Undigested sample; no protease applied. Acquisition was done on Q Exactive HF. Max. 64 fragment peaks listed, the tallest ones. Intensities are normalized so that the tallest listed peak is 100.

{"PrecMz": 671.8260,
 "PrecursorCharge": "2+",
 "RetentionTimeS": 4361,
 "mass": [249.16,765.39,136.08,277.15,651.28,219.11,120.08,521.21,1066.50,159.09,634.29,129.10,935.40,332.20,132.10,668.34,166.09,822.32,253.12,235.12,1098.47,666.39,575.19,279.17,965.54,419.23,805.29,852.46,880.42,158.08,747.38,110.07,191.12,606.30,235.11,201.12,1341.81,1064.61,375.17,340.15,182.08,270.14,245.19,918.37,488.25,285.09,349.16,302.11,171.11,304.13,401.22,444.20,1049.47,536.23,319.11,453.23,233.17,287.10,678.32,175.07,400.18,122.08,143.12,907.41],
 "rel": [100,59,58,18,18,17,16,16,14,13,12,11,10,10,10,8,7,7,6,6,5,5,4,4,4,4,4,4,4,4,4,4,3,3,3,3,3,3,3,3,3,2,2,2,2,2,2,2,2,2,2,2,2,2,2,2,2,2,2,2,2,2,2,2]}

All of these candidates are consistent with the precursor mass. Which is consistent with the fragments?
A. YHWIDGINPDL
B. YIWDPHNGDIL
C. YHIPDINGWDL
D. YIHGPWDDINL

Best fit: B
Series b and y, matched ions: 1 for A, 8 for B, 1 for C and 3 for D.

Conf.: high
Assigned peaks:
110.07 Imm-H
132.10 y1
136.08 Imm-Y
159.09 Imm-W
235.12 int. PH
245.19 y2
249.16 a2
277.15 b2
287.10 int. NGD
302.11 int. WD
349.16 int. PHN
400.18 int. NGDI
521.21 int. PHNGD
536.23 int. WDPH
634.29 int. PHNGDI
668.34 y6
747.38 y7-H2O
765.39 y7
880.42 y8
1049.47 y9-NH3
1066.50 y9
1098.47 b9